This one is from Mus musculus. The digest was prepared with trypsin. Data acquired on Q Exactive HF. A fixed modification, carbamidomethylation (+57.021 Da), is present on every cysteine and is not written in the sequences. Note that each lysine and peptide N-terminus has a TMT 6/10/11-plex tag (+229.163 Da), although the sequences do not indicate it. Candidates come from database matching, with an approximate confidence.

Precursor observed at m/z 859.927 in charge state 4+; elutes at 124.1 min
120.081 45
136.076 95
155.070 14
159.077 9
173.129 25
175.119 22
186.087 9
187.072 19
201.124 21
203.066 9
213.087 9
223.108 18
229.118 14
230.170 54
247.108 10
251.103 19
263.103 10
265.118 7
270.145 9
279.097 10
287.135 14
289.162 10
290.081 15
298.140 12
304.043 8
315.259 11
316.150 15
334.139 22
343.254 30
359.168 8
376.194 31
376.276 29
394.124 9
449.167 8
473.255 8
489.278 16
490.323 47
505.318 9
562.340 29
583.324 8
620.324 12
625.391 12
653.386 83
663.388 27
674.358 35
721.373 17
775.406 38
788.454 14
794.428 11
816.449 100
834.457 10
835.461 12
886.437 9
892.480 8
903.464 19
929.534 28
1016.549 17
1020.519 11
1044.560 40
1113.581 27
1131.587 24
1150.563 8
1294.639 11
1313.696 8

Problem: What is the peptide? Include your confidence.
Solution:
1) IFYYIDSLSYTVDAFDYDLQTGQISNR (prob. 99%)

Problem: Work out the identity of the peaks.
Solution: {"120.08": "Imm-F", "136.08": "Imm-Y", "159.08": "int. TG", "173.13": "int. SL-CO", "175.12": "y1", "186.09": "int. GQ", "187.07": "int. DA", "201.12": "int. SL", "203.07": "int. DS", "223.11": "int. SY-CO", "229.12": "int. ID", "230.17": "tag ion", "247.11": "int. YT-H2O", "251.10": "int. SY", "263.10": "int. FD", "265.12": "int. YT", "279.10": "int. DY", "287.14": "int. QTG", "289.16": "y2", "298.14": "int. IDS-H2O", "315.26": "a1", "316.15": "int. IDS", "334.14": "int. DAF", "343.25": "b1", "359.17": "y3-NH3", "376.19": "y3", "394.12": "int. DYD", "449.17": "int. DAFD", "489.28": "y4", "490.32": "b2", "625.39": "a3", "653.39": "b3", "674.36": "y6", "775.41": "y7", "788.45": "a4", "816.45": "b4", "886.44": "y8-NH3", "903.46": "y8", "929.53": "b5", "1016.55": "y9", "1044.56": "b6", "1113.58": "b7-H2O", "1131.59": "b7", "1294.64": "y11", "1313.70": "b9-H2O"}
Probable co-eluting peptide: NEFTLGEECELETMTGEK [z=3] - y1 376.28, b2 473.26, y2 505.32, y3 562.34, b3 620.32, y4 663.39, b4 721.37, y5 794.43, b5 834.46, b7 1020.52